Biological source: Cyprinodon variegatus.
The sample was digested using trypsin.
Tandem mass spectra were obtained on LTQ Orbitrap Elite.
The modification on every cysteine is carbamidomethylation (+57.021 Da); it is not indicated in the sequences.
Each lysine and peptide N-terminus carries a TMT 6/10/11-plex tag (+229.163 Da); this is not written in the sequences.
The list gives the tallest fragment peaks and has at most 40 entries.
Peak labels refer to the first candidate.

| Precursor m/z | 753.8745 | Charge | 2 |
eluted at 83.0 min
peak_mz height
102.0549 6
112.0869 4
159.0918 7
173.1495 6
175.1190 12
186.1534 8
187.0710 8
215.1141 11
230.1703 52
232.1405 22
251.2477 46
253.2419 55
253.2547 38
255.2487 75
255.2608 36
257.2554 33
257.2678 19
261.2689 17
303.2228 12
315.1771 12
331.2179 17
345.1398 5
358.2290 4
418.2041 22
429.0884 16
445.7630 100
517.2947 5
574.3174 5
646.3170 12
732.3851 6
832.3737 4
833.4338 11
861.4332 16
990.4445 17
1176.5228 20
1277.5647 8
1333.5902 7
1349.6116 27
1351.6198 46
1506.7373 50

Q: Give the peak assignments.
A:
175.12: y1
232.14: y2
418.20: y4
646.32: y6
832.37: y8
990.44: y10
1176.52: y11
331.22: b1
517.29: b2
574.32: b3
732.39: b5
861.43: b6
215.11: y2-NH3
303.22: a1
833.43: a6
1506.74: p
345.14: int GTGE
102.05: imm. E
112.09: imm. R-NH3
159.09: imm. W
230.17: whole tag

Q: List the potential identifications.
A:
1. TWGTGEVEGEGR (confidence 99%)

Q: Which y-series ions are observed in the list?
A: y1, y2, y4, y6, y8, y10 and y11.

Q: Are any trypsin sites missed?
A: The peptide contains none.